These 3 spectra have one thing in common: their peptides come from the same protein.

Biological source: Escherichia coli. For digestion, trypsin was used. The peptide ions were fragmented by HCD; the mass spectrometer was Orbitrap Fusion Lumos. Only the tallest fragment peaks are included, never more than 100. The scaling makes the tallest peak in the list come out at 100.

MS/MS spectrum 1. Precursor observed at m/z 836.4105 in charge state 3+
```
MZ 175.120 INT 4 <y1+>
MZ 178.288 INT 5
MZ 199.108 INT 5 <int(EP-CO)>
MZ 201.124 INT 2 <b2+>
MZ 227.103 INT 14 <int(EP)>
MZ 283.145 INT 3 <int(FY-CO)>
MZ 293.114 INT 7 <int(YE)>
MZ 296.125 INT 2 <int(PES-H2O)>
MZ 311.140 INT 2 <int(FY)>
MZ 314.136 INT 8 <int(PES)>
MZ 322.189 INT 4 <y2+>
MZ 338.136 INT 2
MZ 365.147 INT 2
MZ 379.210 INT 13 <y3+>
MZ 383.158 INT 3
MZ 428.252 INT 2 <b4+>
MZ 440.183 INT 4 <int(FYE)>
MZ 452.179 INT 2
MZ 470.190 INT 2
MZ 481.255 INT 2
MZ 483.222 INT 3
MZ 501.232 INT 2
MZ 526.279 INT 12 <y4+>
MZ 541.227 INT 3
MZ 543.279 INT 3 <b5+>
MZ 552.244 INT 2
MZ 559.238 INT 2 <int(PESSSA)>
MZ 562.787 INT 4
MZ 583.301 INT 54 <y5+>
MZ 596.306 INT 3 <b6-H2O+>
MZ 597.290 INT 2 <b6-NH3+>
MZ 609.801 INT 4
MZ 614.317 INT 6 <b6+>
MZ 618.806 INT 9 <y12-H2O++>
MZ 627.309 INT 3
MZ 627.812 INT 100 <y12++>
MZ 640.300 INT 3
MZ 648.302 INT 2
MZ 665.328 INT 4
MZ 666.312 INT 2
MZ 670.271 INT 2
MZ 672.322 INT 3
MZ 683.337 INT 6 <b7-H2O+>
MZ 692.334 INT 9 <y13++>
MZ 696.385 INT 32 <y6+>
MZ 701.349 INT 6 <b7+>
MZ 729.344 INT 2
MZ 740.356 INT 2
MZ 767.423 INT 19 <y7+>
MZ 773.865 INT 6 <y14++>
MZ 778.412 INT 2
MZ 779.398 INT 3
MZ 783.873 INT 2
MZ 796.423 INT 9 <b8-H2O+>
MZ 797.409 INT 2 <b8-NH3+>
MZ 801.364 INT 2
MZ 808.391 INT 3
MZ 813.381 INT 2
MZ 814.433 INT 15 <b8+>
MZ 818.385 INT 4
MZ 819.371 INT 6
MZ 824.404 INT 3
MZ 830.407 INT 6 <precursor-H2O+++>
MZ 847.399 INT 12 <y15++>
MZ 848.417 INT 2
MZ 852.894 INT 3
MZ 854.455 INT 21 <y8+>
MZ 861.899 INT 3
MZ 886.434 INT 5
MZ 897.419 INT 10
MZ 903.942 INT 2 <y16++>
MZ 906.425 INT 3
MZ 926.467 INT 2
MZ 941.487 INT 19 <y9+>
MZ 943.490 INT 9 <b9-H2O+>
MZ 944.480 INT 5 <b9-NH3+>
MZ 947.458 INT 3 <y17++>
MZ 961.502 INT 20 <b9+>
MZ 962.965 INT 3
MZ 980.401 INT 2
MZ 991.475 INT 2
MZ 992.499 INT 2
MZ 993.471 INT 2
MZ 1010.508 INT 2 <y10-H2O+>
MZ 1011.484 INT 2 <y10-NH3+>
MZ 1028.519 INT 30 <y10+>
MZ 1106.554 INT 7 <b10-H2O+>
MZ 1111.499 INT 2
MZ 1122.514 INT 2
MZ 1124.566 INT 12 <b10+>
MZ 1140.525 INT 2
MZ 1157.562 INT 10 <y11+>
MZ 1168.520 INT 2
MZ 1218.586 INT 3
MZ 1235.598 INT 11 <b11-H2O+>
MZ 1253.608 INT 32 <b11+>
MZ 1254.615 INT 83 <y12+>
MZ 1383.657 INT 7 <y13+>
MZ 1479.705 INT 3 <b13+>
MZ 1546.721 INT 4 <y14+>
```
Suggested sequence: LSLNDASLFYEPESSSALGFGFR, 99%

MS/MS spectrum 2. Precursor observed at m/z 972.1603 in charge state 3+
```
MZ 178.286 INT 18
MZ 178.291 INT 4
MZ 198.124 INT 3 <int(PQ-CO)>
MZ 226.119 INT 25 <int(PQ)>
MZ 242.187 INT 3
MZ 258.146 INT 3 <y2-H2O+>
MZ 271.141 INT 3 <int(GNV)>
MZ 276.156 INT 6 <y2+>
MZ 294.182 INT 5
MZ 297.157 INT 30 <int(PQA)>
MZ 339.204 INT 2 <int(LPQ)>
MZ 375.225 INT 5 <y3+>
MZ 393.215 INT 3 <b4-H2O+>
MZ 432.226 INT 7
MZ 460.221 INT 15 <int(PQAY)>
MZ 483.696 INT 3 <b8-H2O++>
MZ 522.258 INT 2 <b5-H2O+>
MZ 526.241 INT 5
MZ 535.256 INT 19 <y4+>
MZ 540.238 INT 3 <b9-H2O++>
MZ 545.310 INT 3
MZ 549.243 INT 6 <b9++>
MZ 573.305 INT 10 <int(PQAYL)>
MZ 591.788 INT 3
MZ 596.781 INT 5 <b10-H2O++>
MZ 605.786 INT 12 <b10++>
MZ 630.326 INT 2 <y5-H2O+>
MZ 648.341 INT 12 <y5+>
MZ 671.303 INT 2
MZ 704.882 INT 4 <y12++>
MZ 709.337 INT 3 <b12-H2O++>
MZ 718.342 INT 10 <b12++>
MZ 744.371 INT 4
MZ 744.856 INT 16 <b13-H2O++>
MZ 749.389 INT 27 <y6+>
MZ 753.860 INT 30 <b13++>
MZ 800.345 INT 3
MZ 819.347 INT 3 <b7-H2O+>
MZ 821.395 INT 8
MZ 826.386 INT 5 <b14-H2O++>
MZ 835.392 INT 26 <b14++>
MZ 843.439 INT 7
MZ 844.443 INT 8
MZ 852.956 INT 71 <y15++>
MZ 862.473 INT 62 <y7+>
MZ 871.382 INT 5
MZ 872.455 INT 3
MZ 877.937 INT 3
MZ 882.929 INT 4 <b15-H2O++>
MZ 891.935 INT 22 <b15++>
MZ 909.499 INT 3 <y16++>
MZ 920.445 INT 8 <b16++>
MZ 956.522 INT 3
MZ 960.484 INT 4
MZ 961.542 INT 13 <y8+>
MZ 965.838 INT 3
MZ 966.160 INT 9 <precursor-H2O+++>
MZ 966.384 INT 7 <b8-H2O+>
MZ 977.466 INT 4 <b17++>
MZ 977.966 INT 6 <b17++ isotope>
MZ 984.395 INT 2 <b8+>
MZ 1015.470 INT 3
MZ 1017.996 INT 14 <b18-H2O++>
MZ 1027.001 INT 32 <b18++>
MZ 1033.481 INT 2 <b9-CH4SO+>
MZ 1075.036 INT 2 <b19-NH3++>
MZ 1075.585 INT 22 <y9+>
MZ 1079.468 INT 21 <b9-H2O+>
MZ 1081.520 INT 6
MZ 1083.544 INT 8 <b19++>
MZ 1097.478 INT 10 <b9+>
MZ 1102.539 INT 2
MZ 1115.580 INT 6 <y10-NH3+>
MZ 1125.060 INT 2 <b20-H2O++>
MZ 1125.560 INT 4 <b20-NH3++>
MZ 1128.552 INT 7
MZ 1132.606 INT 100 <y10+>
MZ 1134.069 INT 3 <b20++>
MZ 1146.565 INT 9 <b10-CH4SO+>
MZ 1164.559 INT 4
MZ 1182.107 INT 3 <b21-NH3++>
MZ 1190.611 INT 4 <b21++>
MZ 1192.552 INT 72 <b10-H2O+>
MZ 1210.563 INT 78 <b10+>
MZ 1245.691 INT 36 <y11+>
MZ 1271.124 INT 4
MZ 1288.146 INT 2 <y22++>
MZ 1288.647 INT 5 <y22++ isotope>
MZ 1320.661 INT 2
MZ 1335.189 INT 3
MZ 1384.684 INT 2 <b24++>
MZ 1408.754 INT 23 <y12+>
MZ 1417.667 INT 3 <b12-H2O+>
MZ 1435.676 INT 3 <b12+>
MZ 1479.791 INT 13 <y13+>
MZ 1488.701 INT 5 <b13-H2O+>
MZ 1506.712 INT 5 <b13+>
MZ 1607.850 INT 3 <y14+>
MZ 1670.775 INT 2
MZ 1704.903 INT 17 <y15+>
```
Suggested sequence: EPIAEC[Carbamidomethyl]HM[Oxidation]LLPQAYLGNVITLC[Carbamidomethyl]VEK, 99%

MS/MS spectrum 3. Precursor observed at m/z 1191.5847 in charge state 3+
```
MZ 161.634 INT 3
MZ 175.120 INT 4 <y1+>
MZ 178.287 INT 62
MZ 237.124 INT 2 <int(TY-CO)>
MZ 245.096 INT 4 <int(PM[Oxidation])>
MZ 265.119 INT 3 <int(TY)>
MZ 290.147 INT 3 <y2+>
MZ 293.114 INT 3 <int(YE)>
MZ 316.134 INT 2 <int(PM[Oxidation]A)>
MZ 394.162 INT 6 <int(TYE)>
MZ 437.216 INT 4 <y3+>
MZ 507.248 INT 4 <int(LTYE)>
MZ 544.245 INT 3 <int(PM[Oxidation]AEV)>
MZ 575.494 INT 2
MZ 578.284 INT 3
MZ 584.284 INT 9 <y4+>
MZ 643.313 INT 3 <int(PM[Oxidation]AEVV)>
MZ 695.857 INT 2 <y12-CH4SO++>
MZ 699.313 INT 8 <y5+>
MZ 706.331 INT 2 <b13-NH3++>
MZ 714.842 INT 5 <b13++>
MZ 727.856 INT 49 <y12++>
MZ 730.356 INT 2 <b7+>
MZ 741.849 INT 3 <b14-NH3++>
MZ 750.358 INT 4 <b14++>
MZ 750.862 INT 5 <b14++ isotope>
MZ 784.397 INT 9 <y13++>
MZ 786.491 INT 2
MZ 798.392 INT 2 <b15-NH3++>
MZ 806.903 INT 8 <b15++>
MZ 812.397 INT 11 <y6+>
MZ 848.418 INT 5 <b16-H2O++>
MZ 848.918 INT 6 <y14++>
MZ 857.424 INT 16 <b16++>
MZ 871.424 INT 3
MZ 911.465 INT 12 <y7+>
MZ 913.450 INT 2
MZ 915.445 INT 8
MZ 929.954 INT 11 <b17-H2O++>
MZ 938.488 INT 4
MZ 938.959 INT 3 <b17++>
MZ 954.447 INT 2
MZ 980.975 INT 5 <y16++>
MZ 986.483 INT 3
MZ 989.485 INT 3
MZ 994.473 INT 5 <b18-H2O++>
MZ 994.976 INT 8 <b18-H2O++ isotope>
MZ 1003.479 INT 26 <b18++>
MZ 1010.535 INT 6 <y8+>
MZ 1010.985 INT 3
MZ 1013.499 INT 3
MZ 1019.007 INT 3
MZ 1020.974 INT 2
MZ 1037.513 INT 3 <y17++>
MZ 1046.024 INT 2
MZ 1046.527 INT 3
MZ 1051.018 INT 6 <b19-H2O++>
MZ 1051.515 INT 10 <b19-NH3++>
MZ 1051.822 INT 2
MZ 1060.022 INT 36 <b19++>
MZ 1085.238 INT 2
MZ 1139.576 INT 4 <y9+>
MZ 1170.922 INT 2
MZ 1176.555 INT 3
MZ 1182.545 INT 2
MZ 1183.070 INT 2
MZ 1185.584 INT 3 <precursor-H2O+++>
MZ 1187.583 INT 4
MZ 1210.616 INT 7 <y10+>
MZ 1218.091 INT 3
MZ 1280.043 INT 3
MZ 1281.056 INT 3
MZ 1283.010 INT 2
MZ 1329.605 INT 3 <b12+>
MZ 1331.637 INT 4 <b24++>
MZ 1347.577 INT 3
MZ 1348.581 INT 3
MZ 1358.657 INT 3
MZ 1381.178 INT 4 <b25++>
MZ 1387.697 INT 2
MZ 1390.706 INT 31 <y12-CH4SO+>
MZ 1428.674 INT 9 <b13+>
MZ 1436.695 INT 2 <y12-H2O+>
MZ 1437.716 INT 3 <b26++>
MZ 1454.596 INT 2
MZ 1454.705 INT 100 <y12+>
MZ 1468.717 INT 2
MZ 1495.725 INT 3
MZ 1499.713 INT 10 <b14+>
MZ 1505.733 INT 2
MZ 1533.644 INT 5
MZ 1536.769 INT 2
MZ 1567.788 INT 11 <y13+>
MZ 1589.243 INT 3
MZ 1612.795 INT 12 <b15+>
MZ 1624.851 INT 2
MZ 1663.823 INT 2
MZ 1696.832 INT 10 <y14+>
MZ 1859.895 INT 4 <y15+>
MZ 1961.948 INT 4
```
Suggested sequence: GVQTNMVYHGNQVALTYEIPM[Oxidation]AEVVLDFFDR, 99%

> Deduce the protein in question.
Elongation factor 4 (lepA, P60787).

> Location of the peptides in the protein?
LSLNDASLFYEPESSSALGFGFR (317-339), EPIAECHMLLPQAYLGNVITLCVEK (401-425), GVQTNMVYHGNQVALTYEIPMAEVVLDFFDR (427-457).

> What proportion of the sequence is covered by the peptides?
That is 79 of 599 residues, so 13%.